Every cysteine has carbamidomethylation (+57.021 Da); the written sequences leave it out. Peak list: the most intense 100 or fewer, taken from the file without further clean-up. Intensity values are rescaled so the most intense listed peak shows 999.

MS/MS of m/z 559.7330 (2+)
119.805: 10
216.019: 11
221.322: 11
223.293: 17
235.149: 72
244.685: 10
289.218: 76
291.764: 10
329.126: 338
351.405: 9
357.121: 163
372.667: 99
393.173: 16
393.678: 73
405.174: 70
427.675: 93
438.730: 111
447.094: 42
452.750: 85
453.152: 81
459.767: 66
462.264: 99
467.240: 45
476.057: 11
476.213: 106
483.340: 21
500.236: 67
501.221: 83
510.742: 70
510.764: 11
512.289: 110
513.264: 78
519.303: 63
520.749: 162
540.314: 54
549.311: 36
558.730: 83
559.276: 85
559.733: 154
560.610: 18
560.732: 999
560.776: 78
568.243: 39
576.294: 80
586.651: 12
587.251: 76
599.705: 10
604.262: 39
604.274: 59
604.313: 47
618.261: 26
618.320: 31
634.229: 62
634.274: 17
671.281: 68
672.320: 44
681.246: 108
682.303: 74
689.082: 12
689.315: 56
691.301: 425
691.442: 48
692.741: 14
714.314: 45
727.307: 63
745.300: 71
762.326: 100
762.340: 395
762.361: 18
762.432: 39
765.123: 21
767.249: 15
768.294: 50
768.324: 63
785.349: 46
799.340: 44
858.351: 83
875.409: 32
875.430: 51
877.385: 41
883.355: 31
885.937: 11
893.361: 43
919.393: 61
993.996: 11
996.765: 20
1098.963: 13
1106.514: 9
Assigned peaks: 405.17 is y3 +DDR; 476.21 is y4 +A; 604.27 is y5 +Q; 691.30 is y6 +S; 762.34 is y7 +A; 875.43 is y8 +I; 357.12 is b2 +Y[Phospho]I; 587.25 is y5-NH3; 745.30 is y7-NH3; 372.67 is y7-H2O++; 329.13 is a2; 510.74 is p-H3PO4++; 559.73 is p++
Sequence: Y[Phospho]IASQADDR
Chance of being right: 99%
Chemical formula: C43H68N13O20P
Mass error: +6.5 ppm
Bond coverage: 6 of 8
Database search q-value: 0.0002

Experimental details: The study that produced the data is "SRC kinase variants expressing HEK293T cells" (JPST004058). Sample source (organism): Homo sapiens. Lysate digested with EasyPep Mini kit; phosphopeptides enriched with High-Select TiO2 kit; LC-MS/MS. Sample details: strain: HEK293T; material: cell lysate; extract: TiO2 phosphopeptide enrichment. The protease here was trypsin.